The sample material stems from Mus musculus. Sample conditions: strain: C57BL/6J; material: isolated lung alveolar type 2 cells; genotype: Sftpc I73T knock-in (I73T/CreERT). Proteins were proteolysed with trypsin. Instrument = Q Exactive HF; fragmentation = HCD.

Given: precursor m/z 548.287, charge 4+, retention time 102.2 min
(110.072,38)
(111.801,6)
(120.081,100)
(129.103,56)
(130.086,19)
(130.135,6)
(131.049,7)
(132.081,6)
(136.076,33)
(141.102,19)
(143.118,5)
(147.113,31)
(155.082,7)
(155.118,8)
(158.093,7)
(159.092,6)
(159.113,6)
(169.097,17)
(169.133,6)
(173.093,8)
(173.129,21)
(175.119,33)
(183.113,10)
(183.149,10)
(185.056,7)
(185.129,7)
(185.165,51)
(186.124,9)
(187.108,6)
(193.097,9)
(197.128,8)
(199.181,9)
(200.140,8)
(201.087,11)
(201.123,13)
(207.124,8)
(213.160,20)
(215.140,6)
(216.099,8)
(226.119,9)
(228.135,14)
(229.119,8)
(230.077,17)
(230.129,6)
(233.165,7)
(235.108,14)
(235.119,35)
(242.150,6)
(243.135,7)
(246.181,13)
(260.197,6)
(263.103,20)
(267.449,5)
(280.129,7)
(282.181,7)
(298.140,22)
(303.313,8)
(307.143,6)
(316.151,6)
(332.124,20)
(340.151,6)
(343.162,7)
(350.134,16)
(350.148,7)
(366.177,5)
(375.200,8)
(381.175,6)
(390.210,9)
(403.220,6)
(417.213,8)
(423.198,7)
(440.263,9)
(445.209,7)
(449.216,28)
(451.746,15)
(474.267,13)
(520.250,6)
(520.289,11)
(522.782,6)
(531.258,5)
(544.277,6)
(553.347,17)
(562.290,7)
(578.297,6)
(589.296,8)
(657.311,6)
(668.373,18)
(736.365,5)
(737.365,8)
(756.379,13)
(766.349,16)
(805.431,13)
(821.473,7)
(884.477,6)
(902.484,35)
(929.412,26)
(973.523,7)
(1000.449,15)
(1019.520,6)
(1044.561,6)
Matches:
1. IVFDSIDNLEAAPHDIGHVK | firm
Explained intensity: 45%; Backbone bonds with an ion: 11 of 19; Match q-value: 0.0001; Taxon: Mus musculus; Order not shown by the fragments: I1-V2, F3-S5, I6-E10, G17-H18
Peak annotations: immonium H at 110.07; immonium F at 120.08; y1-H2O at 129.10; y1-NH3 at 130.09; y1 at 147.11; a2 at 185.17; b2 at 213.16; y2 at 246.18; internal DSI-H2O at 298.14; internal DSI at 316.15; internal FDS-H2O at 332.12; internal IDN at 343.16; internal FDS at 350.13; internal PHD at 350.15; internal HDI at 366.18; y7^2 at 403.22; internal HDIG at 423.20; y4 at 440.26; y8^2 at 451.75; internal PHDIG at 520.25; y10^2 at 522.78; b5-H2O at 544.28; y5 at 553.35; b5 at 562.29; y11-H2O^2 at 578.30; internal PHDIGH at 657.31; y6 at 668.37; y7 at 805.43; y8-H2O at 884.48; y8 at 902.48; y9 at 973.52; y10 at 1044.56